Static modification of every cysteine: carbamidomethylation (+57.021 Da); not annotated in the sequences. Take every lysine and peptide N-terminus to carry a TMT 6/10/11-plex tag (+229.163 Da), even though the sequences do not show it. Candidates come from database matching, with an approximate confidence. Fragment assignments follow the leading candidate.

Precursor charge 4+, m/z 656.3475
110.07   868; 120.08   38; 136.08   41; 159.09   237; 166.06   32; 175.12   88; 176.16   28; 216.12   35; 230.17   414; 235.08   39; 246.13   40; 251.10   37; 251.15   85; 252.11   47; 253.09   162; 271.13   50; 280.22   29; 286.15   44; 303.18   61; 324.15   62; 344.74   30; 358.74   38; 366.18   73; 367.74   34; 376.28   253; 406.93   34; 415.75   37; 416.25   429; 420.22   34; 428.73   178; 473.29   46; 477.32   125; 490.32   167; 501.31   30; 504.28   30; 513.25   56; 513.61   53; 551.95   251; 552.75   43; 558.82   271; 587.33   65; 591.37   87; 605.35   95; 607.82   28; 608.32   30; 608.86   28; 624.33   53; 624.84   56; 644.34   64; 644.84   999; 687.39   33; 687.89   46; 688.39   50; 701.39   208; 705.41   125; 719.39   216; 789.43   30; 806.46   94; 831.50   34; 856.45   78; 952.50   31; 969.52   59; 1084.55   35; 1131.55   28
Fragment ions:
immonium H: 110.07
immonium Y: 136.08
intact tag: 230.17
internal LH: 251.15
internal HD: 253.09
b2^2: 358.74
internal DLH: 366.18
y1: 376.28
b3^2: 416.25
y2: 477.32
b5^2: 501.31
b10^3: 513.61
b11^3: 551.95
b6^2: 558.82
b7^2: 587.33
y3: 591.37
b8^2: 644.84
y4-17: 688.39
b9^2: 701.39
y4: 705.41
y5-17: 789.43
y5: 806.46
b3: 831.50
y6-17: 952.50
y6: 969.52
y7: 1084.55
Sequence: KEDLGDGDLHDYTNNTK
Match probability: 0.99
Modified residues: only the fixed ones | Cleavages seen: 14 of 16 | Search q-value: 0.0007 | Taxon: Mus musculus | Measured neutral mass: 2621.361 Da | Stretches of unproven order: K1-E2, L4-G5

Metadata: Organism(s): Mus musculus. Conditions of this sample: strain: C57BL/6 background; material: tibialis anterior muscle; health: mixed: healthy and Duchenne muscular dystrophy models; time: 16 weeks of age; multiplexed genotypes: wild type, mdx, mdx52 (3 mice each); fraction: IEF fraction 35. The protease used was trypsin. Peptides were fragmented with HCD and the spectra were recorded on Q Exactive.